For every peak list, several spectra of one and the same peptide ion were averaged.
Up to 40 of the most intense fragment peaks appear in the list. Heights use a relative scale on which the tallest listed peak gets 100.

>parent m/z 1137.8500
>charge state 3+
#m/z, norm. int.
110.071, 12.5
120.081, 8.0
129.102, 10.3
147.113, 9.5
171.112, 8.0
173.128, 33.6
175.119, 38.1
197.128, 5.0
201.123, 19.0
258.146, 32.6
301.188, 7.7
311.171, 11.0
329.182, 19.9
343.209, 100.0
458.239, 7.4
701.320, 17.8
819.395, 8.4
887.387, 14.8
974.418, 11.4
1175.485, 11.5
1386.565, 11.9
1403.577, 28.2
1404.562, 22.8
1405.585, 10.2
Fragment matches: 343.209 [y3], 175.119 [y1], 173.128 [a2], 258.146 [b3], 1403.577 [y15], 1404.562 [y15 iso1], 329.182 [b4], 201.123 [b2], 701.320 [y7], 887.387 [y9], 110.071 [immonium H], 1386.565 [y15-NH3], 1175.485 [y12], 974.418 [y10], 311.171 [b4-H2O], 1405.585 [y15 iso2], 171.112 [internal IG], 301.188 [a4], 458.239 [y4]
Candidate peptides:
1. SIGALSPEAHEALAEAM(ox)NSIGGNSNSGEGGEDPAR - 90%
Chemical formula: C137H219N43O57S; Monoisotopic mass: 3410.5281 Da; Intensity explained: 91%; Bonds covered: 11 of 34; Protein: Glutamate synthase [NADPH] large chain (gltB, P09831); Residues: 864-898; Organism: Escherichia coli

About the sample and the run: The sample analysed here came from Escherichia coli. Precursors were fragmented using HCD.